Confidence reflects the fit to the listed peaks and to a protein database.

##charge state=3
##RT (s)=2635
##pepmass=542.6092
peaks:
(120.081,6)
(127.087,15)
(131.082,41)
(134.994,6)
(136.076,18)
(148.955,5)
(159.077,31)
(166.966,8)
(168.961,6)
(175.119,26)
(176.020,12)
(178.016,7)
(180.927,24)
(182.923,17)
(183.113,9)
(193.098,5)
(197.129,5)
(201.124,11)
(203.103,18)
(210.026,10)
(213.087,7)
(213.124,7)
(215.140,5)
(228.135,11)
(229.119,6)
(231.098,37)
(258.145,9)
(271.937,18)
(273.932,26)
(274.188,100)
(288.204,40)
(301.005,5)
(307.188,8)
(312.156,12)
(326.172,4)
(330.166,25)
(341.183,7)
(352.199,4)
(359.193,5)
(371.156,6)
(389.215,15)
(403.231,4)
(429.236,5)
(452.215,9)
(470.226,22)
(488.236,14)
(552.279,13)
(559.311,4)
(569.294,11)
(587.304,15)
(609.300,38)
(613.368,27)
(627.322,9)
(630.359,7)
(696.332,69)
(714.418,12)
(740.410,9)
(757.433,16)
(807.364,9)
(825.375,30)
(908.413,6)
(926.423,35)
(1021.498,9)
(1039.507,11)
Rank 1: SAVTEVLTESGYDVR 99%
Mods: none
Molecular formula: C69H112N18O27
Theoretical neutral mass: 1624.7944 Da
Error: +7.0 ppm
Share of listed intensity explained: 66%
Cleavages seen: 13 of 14
Source protein: Uncharacterized protein (NITINOP_3201, A0A0S4KXT7)
Organism: Candidatus Nitrospira
Neutral mass: 1624.806 Da
Assignments: 274.19 y2; 696.33 y6; 131.08 a2; 609.30 y5; 231.10 int(TE); 926.42 y8; 159.08 b2; 825.38 y7; 175.12 y1; 330.17 int(VTE); 470.23 b5-H2O; 203.10 int(TE-CO); 136.08 imm. Y; 389.22 y3; 587.30 b6; 488.24 b5; 552.28 y4; 312.16 int(VTE-H2O); 1039.51 y9; 569.29 b6-H2O; 201.12 int(VT); 183.11 int(VT-H2O); 258.15 b3; 1021.50 y9-H2O; 807.36 y7-H2O; 341.18 b4-H2O; 213.09 int(TE-H2O); 229.12 int(EV); 908.41 y8-H2O; 197.13 int(LT-H2O); 359.19 b4; 215.14 int(LT); 429.24 int(VTEV); 559.31 a6

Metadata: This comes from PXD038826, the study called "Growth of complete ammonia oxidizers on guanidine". The origin of the sample is Candidatus Nitrospira inopinata. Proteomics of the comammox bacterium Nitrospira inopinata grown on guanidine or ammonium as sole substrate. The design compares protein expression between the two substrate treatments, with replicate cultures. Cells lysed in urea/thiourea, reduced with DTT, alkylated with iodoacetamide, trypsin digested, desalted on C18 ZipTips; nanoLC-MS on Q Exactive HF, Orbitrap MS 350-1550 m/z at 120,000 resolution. Digestion protease: trypsin. Fragmentation: HCD; instrument: Q Exactive HF.